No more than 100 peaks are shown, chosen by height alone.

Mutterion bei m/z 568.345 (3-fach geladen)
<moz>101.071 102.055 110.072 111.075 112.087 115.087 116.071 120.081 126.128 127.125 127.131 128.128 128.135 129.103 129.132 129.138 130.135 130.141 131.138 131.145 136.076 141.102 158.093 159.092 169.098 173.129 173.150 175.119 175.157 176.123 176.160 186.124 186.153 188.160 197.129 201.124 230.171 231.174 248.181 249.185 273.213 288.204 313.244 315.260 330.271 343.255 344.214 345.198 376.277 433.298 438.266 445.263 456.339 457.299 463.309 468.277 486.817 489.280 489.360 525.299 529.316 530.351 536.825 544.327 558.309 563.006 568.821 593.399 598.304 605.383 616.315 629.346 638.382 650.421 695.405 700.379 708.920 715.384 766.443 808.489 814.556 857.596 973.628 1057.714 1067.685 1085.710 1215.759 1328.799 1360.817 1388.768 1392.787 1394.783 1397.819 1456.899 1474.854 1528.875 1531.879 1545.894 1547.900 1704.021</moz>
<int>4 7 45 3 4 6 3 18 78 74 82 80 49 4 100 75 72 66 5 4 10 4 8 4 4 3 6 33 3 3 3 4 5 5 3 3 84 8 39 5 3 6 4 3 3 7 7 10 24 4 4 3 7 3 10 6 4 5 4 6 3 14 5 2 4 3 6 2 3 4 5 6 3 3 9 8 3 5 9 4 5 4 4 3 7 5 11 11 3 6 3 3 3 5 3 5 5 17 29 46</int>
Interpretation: [TMT6plex]-NLK[TMT6plex]ASLENSLR
Confidence: 90%
Modifications: a TMT 6/10/11-plex tag on the N-terminus and a TMT 6/10/11-plex tag on K3
Monoisotopic mass: 1702.0143 Da
Intensity explained: 62%
Bonds covered: 9 of 10
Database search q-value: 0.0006
Protein: Keratin, type I cytoskeletal 18 (KRT18, P05783)
Taxon: Homo sapiens
Measured neutral mass: 1702.013 Da
Residues the ladder does not order: A4-S5
Fragment matches: 102.055 is imm E, 112.087 is imm R-17, 126.128 is reporter ion, 127.125 is reporter ion, 127.131 is reporter ion, 128.128 is reporter ion, 128.135 is reporter ion, 129.132 is reporter ion, 129.138 is reporter ion, 130.135 is reporter ion, 130.141 is reporter ion, 131.138 is reporter ion, 131.145 is reporter ion, 158.093 is y1-17, 175.119 is y1, 176.123 is y1 isotope, 230.171 is cleaved tag, 231.174 is cleaved tag isotope, 288.204 is y2, 344.214 is b1, 457.299 is b2, 486.817 is b5^2+, 489.280 is y4, 814.556 is b3, 1057.714 is a6, 1085.710 is b6, 1328.799 is b8, 1397.819 is b9-18

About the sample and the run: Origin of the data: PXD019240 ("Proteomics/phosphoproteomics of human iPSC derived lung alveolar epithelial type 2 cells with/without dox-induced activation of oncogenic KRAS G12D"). Sampled organism(s): Homo sapiens. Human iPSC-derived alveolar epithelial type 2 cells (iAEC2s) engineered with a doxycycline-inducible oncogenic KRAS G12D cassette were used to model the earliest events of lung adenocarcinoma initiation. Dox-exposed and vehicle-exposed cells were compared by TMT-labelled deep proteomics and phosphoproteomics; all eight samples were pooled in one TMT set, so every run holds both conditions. Sample conditions: strain: iPSC line with NKX2-1 GFP and SFTPC tdTomato reporters; material: iPSC-derived alveolar epithelial type 2 cells; genotype: doxycycline-inducible KRAS G12D in AAVS1; extract: whole proteome; tmt mix: doxycycline vs vehicle. The protease here was trypsin. Instrument for these spectra: Q Exactive HF-X. Where isotope peaks gave a fragment's charge, it was converted to its singly charged m/z.